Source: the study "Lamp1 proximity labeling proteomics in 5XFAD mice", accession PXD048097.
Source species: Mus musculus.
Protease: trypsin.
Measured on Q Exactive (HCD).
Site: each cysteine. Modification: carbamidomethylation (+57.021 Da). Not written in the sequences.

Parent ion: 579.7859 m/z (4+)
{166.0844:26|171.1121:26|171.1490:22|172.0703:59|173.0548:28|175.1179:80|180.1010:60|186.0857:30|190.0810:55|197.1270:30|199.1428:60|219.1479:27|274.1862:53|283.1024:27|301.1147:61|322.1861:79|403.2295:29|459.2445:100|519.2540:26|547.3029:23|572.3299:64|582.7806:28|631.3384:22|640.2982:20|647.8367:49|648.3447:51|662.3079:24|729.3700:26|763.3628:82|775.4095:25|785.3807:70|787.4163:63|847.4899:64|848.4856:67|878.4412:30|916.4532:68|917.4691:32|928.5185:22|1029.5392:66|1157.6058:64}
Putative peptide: DGQLM[Oxidation]ANLYHQLESQLHFR
How sure: 0.99
Calculated monoisotopic mass: 2315.1117 Da; Precursor error: +1.2 ppm; Explained intensity: 45%; Cleavages seen: 13 of 18; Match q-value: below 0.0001; Species: Mus musculus; Neutral mass: 2315.114 Da
Marked peaks:
175.1179: y_1
322.1861: y_2
459.2445: y_3
572.3299: y_4
787.4163: y_6
916.4532: y_7
1029.5392: y_8
1157.6058: y_9
647.8367: y_10(2+)
729.3700: y_11(2+)
878.4412: y_14(2+)
173.0548: b_2
301.1147: b_3
283.1024: b_3-18
186.0857: internal GQ